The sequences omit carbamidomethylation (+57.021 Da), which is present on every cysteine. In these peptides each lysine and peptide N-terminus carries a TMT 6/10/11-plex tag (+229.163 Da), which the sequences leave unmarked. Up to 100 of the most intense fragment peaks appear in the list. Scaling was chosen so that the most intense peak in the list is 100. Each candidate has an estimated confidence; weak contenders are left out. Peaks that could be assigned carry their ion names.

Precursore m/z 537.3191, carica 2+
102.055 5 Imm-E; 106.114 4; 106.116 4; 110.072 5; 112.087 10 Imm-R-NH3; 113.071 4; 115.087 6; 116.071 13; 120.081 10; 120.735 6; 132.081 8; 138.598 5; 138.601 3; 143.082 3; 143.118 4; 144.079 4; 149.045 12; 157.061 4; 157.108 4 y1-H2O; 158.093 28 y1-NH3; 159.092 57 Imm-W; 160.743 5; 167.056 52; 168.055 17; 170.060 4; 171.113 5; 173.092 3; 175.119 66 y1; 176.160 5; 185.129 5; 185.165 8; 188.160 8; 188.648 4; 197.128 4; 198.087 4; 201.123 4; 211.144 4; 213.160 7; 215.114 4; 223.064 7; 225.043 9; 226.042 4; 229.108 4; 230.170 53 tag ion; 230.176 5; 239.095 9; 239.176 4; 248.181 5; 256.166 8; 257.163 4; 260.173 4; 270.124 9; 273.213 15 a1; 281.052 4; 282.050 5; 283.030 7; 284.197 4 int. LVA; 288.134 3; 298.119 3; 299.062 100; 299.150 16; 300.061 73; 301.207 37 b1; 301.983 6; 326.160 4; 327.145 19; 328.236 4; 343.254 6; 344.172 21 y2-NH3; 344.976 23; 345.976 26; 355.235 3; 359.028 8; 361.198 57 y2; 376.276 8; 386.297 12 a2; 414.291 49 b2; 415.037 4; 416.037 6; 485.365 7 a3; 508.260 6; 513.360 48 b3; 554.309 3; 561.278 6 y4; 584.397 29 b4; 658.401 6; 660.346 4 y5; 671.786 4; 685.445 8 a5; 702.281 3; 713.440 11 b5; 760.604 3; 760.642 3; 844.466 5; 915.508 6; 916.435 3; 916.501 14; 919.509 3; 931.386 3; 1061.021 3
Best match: ALVAEWR (prob. 98%)
Molecular formula: C47[13C]4H81N12[15N]O12
Theoretical neutral mass: 1072.6232 Da
Error: +0.4 ppm
Share of listed intensity explained: 43%
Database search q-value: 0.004
Protein match: DNA damage-binding protein 1 (pic, Q9XYZ5)
Residues: 484-490
Protein's organism: Drosophila melanogaster
Observed mass: 1072.624 Da

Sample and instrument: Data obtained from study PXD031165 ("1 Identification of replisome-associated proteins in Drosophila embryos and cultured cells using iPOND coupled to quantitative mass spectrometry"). Sample species: Drosophila melanogaster. EdU pulse (about 10 min) or thymidine chase (30 min), formaldehyde fixation, click biotinylation, streptavidin capture; trypsin digestion, TMT10plex labelling, MudPIT LC-MS/MS on Exploris 480 (embryos) or Q Exactive HF (S2 cells), Proteome Discoverer search results. Sample details: material: whole embryos; time: 3-5 h after egg laying (post-MZT); extract: iPOND streptavidin pull-down of EdU-labelled nascent chromatin; multiplexed conditions: EdU pulse and thymidine chase replicates. Cleaved with trypsin. Ions fragmented via HCD.